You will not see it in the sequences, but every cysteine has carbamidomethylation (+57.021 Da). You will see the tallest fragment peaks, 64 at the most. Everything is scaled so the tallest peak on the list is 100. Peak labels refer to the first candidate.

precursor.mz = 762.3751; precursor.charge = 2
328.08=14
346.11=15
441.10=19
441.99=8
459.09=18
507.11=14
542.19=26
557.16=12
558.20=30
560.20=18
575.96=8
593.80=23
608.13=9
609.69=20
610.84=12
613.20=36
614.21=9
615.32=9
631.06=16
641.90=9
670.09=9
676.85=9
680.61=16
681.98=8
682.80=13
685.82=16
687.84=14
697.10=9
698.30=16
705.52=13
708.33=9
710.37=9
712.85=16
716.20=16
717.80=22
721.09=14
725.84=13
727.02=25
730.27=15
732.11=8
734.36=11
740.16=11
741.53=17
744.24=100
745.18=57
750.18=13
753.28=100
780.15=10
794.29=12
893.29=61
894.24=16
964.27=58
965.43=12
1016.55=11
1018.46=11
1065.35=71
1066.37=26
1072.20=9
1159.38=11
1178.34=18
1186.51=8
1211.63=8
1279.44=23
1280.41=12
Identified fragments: {"730.27": "y6", "893.29": "y7 +Y", "964.27": "y8 +A", "1065.35": "y9 +T", "1178.34": "y10 +I", "1279.44": "y11 +T", "346.11": "b3 +[+26.0157]-FAT", "459.09": "b4 +I", "560.20": "b5 +T", "794.29": "b7 +AY", "1159.38": "b10 +DYS", "328.08": "b3-H2O", "441.10": "b4-H2O", "542.19": "b5-H2O", "613.20": "b6-H2O", "753.28": "parent-H2O++", "614.21": "b6-H2O isotope", "894.24": "y7 isotope", "965.43": "y8 isotope", "1066.37": "y9 isotope", "1280.41": "y11 isotope"}
Candidate: [+26.0157]-FATITAYDYSFAK
Est. probability: 0.85
Alternatives: another sequence or form - 0.15
Modifications: an acetaldehyde adduct on the N-terminus
Calculated monoisotopic mass: 1522.7344 Da
Precursor mass error: +0.8 ppm
Explained intensity: 46%
Backbone bonds with an ion: 7 of 12
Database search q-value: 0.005
Source protein: 3-methyl-2-oxobutanoate hydroxymethyltransferase (panB, Q8X929)
Protein's organism: Escherichia coli
Stretches of unproven order: F1-A2, D8-S10, F11-K13

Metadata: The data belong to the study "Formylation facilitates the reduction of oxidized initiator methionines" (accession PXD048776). Sample from Escherichia coli. In vitro reduction of oxidized formylated substrate by MsrA or MsrB; peptides analysed on a 30 cm C18 nanoLC column with an Easy nLC-1200 coupled to an Orbitrap Fusion Lumos, positive mode, data-dependent acquisition with CID ion-trap MS2. Sample details: method: C18 nanoLC, Orbitrap Fusion Lumos, positive mode, DDA CID. Peptides were produced with trypsin as the protease. Fragmentation: CID. The fragment scans are low resolution (about ±0.5 m/z).